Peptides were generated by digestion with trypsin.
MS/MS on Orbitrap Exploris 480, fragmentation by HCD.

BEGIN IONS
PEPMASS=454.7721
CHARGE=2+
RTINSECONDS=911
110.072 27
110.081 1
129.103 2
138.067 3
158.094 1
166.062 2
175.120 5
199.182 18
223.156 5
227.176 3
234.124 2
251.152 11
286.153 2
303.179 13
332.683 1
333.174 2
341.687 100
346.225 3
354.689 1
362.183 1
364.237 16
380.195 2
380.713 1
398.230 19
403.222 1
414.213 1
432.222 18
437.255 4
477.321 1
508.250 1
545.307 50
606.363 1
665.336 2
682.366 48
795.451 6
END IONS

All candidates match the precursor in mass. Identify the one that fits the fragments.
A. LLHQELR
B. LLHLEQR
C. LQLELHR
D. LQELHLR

B
Looking at matched b and y ions, we get 8 for A, 12 for B, 3 for C and 3 for D.

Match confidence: 99%
Peaks accounted for:
110.072 H immonium
158.094 y1-NH3
175.120 y1
199.182 a2
223.156 int. LH-CO
227.176 b2
251.152 int. LH
286.153 y2-NH3
303.179 y2
332.683 y5-H2O++
333.174 y5-NH3++
341.687 y5++
346.225 b3-H2O
362.183 int. HLE-H2O
364.237 b3
380.195 int. HLE
398.230 y6++
414.213 y3-H2O
432.222 y3
477.321 b4
508.250 int. HLEQ
545.307 y4
606.363 b5
665.336 y5-NH3
682.366 y5
795.451 y6